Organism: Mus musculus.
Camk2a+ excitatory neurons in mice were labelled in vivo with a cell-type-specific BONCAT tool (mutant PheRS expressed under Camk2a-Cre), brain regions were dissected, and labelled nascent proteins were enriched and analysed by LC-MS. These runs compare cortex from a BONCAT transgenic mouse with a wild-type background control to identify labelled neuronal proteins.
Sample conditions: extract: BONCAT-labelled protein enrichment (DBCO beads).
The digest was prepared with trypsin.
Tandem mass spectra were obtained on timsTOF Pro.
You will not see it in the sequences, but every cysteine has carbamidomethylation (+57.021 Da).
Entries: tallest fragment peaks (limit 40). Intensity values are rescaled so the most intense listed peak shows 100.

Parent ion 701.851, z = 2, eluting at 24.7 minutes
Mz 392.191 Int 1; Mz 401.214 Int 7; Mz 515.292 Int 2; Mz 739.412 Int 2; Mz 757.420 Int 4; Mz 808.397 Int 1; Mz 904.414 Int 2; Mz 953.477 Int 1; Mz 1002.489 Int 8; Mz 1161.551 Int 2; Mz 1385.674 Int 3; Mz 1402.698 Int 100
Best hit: unknown
Neutral mass: 1401.687 Da